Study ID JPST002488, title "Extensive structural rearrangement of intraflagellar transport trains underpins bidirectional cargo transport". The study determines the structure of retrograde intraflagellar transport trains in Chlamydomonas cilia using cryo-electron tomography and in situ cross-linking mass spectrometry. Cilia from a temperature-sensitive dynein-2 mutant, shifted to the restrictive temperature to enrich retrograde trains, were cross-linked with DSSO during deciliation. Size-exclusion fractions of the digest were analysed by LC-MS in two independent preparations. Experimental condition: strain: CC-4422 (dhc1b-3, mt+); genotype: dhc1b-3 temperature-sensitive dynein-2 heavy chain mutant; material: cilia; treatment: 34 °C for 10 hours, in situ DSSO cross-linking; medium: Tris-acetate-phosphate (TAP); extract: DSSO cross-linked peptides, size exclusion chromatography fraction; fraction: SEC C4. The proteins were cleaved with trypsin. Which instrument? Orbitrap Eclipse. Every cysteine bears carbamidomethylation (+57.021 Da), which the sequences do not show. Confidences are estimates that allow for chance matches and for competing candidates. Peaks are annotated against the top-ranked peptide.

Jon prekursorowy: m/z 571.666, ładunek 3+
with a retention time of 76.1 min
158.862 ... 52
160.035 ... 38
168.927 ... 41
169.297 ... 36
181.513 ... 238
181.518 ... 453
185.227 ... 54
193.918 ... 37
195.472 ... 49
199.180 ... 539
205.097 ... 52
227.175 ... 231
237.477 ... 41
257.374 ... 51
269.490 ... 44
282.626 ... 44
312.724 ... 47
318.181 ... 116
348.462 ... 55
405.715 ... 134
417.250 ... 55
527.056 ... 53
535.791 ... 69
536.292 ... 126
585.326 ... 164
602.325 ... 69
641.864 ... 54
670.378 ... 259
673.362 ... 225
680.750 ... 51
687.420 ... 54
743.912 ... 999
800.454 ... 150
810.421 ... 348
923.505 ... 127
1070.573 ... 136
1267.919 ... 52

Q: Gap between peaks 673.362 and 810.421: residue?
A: The gap is 137.059, which matches histidine (H), residue mass 137.059.

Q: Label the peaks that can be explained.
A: 199.180 = a2, 205.097 = FG internal, 227.175 = b2, 318.181 = LFG internal, 405.715 = y7++, 417.250 = FGLV internal, 535.791 = y9++, 585.326 = y10++, 602.325 = y5, 641.864 = y11++, 670.378 = y12++, 673.362 = y6, 743.912 = y13++, 800.454 = y14++, 810.421 = y7, 923.505 = y8, 1070.573 = y9

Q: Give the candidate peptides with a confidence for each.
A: {"LLFGLVFLHAAVQER": 0.99}

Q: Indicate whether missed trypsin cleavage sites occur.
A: Count: 0.

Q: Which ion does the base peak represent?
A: Identity of m/z 743.912: y13++ - the last 13 residues (FGLVFLHAAVQER), charge 2+.

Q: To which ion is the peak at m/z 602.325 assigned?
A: The signal at m/z 602.325 is annotated y5: the last 5 residues (AVQER), charge 1+.

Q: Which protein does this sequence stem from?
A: AAA+ ATPase domain-containing protein (CHLRE_02g107350v5, A0A2K3E2Q0), residues 4424 to 4438.